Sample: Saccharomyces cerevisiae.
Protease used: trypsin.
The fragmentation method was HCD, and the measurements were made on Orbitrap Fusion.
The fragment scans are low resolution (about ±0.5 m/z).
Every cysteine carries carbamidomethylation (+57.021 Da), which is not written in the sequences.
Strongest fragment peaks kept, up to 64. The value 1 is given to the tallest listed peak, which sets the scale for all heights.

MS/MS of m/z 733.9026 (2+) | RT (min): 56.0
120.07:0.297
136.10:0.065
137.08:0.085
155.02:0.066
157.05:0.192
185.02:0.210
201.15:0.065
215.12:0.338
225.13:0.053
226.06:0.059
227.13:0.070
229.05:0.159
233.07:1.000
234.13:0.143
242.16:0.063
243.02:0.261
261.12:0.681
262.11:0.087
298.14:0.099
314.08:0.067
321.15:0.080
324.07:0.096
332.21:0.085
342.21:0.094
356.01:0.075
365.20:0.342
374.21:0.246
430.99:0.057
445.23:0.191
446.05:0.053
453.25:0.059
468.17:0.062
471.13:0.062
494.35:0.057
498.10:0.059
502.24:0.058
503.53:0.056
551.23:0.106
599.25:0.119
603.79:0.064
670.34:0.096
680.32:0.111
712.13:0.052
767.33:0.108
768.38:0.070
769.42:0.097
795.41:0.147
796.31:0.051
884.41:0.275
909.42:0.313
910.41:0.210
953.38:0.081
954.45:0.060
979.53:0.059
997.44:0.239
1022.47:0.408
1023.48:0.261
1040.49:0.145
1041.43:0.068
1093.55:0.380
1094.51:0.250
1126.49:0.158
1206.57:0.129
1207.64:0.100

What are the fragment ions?
| m/z | ion |
|---|---|
| 155.02 | y1 +K[Label:13C(6)15N(2)] |
| 365.20 | y3 +PI |
| 494.35 | y4 +E |
| 551.23 | y5 +G |
| 680.32 | y6 +E |
| 795.41 | y7 +D |
| 909.42 | y8 +N |
| 1022.47 | y9 +L |
| 1093.55 | y10 +A |
| 1206.57 | y11 +L |
| 603.79 | y11++ |
| 261.12 | b2 +FI |
| 374.21 | b3 +L |
| 445.23 | b4 +A |
| 137.08 | y1-H2O |
| 243.02 | b2-H2O |
| 769.42 | b7-H2O |
| 233.07 | a2 |
| 446.05 | b4 isotope |
| 796.31 | y7 isotope |
| 910.41 | y8 isotope |
| 1023.48 | y9 isotope |
| 1094.51 | y10 isotope |
| 1207.64 | y11 isotope |

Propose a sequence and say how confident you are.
{"FILALNDEGEPIK[Label:13C(6)15N(2)]": 0.99}

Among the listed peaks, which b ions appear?
b2, b3 and b4.